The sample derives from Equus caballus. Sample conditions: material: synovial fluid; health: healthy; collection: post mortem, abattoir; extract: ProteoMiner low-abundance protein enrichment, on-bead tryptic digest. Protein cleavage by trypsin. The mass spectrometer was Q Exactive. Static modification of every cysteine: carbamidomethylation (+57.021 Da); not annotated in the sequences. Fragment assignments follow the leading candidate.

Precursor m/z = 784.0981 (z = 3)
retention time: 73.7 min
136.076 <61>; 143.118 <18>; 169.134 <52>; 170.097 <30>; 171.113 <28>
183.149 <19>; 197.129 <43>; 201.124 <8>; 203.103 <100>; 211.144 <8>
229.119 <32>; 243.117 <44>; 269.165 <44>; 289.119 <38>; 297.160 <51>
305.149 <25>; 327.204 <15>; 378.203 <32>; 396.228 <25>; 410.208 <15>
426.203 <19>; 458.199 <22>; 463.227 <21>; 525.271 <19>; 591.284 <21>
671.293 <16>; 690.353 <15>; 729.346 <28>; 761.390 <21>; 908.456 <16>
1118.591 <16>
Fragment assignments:
ion	m/z
y5	463.227
y6 +Q	591.284
y7 +V	690.353
y8 +A	761.390
y9 +F	908.456
y11 +PL	1118.591
b2 +AV	171.113
b4 +VG	327.204
a2	143.118
Leading candidate: AVVGIFSLVTGTSPLFAVQGGSSR, probability 0.90
Modifications: none | Elemental formula: C106H172N28O32 | Theoretical neutral mass: 2349.2692 Da | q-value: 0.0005 | From protein: Glutamine-dependent NAD(+) synthetase (NADSYN1, A0A9L0SXH4) | Residues: 459-482 | Stretches of unproven order: A1-V2, V3-G4, I5-S13, P14-L15, G20-R24